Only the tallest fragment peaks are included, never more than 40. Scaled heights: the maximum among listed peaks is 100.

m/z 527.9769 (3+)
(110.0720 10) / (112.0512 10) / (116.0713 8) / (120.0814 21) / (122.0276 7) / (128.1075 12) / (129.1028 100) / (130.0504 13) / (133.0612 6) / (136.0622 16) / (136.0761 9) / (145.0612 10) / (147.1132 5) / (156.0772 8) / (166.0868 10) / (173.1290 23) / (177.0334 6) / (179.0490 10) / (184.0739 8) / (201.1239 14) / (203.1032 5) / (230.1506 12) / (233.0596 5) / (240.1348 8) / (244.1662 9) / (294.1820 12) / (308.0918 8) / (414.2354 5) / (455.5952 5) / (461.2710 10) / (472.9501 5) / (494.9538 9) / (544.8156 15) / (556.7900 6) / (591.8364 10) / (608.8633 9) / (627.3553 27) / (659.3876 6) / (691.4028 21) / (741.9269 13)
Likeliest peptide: VTKAAGTKKQFQKF (confidence 0.90)
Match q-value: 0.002
Neutral mass: 1580.909 Da
Labelled peaks: {"166.0868": "y1", "294.1820": "y2", "591.8364": "y10^2", "627.3553": "y11^2", "691.4028": "y12^2", "461.2710": "y12^3", "741.9269": "y13^2", "494.9538": "y13^3", "201.1239": "b2", "173.1290": "a2", "120.0814": "F immonium"}

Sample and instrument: Source organism: Mus musculus. The peptides under study were measured in the absence of a protease digestion step. Precursors were fragmented using HCD.